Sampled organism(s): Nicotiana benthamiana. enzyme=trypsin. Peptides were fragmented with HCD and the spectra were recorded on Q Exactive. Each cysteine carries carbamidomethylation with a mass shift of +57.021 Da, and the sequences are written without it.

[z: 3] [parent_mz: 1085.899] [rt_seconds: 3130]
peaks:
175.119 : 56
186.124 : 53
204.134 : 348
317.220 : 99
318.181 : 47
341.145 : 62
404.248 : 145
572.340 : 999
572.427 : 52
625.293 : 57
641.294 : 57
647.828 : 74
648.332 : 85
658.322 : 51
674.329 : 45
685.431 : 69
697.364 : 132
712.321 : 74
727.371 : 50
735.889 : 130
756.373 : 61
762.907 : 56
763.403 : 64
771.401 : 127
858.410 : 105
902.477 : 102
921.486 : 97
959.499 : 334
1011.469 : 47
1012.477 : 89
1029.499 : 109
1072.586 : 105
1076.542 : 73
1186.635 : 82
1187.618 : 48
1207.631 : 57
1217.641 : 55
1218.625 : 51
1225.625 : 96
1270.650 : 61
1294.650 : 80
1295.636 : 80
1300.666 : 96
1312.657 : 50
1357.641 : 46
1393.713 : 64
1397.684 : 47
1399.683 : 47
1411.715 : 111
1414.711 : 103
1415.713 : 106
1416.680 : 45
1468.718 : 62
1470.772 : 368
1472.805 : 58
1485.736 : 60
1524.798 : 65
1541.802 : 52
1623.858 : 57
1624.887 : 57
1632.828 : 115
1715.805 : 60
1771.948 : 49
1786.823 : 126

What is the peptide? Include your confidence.
FGIPENLGNSPVSVLVFANNNLGGCIPASIGK
P(correct): 99%
Not ruled out: none

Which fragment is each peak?
572.340 = y6, 204.134 = y2, 959.499 = y10, 404.248 = y4, 771.401 = b7, 1632.828 = y16, 1411.715 = b14, 1029.499 = b10, 1415.713 = y14 iso1, 1072.586 = y11, 1414.711 = y14, 902.477 = y9, 317.220 = y3, 1225.625 = b12, 1300.666 = y13, 1012.477 = b10-NH3, 1186.635 = y12, 1294.650 = b13-H2O, 1295.636 = b13-NH3, 685.431 = y7, 1524.798 = b15, 1393.713 = b14-H2O, 1468.718 = y15-NH3, 341.145 = internal PEN, 1485.736 = y15, 625.293 = internal PENLGN, 1623.858 = b16, 641.294 = b6-NH3, 1207.631 = b12-H2O, 186.124 = y2-H2O, 658.322 = b6, 1312.657 = b13, 1397.684 = y14-NH3, 318.181 = b3

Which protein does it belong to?
Cell wall hydroxyproline-rich glycoprotein (LOC104211192, A0A1U7V0K1, Nicotiana sylvestris), residues 207 to 238; the same sequence is also encoded elsewhere (other genes: 2).

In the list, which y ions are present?
y2, y3, y4, y6, y7, y9, y10, y11, y12, y13, y14, y15 and y16.

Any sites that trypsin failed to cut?
No missed sites.

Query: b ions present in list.
b3, b6, b7, b10, b12, b13, b14, b15 and b16.